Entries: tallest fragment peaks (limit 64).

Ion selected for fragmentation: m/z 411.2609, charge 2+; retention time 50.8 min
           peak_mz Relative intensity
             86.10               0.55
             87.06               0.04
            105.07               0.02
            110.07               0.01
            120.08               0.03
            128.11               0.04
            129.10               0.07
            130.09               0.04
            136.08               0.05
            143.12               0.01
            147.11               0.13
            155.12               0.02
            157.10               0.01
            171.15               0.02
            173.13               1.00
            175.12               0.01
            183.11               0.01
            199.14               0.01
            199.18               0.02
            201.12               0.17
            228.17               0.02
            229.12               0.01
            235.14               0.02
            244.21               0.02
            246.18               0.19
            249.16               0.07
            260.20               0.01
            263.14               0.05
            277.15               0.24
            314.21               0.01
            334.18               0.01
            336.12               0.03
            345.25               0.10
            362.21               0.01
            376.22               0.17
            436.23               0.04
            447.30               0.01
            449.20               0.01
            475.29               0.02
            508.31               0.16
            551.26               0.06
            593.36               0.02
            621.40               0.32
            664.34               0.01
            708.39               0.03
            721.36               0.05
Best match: SIIYVVK [0.99]
Molecular formula: C40H68N8O10
Theoretical neutral mass: 820.5058 Da
Intensity explained: 87%
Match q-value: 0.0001
Protein match: ethanolamine kinase (EHI_152340, C4LSS1)
Location: 67-73
Residues whose order the peaks leave open: S1-I2
Fragment annotation: imm. L/I = 86.10; y1-18 = 129.10; y1-17 = 130.09; imm. Y = 136.08; y1 = 147.11; int(VV-28) = 171.15; a2 = 173.13; b2-18 = 183.11; int(VV) = 199.14; b2 = 201.12; y2-18 = 228.17; int(YV-28) = 235.14; y2 = 246.18; int(IY-28) = 249.16; int(YV) = 263.14; int(IY) = 277.15; b3 = 314.21; y3 = 345.25; int(YVV) = 362.21; int(IYV) = 376.22; int(IYVV) = 475.29; y4 = 508.31; y5 = 621.40

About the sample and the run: Sample: Entamoeba histolytica HM-1:IMSS. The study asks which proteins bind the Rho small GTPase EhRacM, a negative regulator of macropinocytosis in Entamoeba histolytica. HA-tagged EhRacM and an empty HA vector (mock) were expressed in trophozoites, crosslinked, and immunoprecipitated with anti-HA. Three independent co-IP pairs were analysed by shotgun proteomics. Recorded for this sample: strain: HM-1:IMSS; material: trophozoites; genotype: HA-EhRacM overexpression; treatment: DSP crosslinking; medium: BIS medium; extract: anti-HA co-immunoprecipitation eluate. Protease for the digest: trypsin. The instrument in this experiment was Orbitrap Fusion Lumos.